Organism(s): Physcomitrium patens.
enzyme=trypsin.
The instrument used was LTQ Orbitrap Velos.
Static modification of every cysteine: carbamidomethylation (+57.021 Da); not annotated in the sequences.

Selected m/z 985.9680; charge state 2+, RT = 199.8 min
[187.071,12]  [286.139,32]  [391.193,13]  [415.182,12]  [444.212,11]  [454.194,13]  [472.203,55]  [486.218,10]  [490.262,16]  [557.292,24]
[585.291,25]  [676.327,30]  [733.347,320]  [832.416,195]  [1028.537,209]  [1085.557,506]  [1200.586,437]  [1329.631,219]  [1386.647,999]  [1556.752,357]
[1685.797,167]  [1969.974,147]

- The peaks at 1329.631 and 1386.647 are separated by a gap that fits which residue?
  Observed 57.016, residue mass 57.021, matched to glycine (G).

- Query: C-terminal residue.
  R, arginine.

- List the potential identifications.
  DAVEGLGEDGPVVGGEVTDR (confident, 99%)

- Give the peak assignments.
  m/z 1386.647: y14
m/z 1085.557: y11
m/z 1200.586: y12
m/z 1556.752: y16
m/z 733.347: y7
m/z 1329.631: y13
m/z 1028.537: y10
m/z 832.416: y8
m/z 1685.797: y17
m/z 472.203: b5
m/z 286.139: b3
m/z 676.327: y6
m/z 585.291: b6
m/z 557.292: a6
m/z 490.262: y4
m/z 391.193: y3
m/z 454.194: b5-H2O
m/z 415.182: b4
m/z 187.071: b2
m/z 444.212: a5

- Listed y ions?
  y3, y4, y6, y7, y8, y10, y11, y12, y13, y14, y16 and y17.

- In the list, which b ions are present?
  b2, b3, b4, b5 and b6.

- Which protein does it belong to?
  Uncharacterized protein (PHYPA_013644, A9S9J7), residues 12 to 31.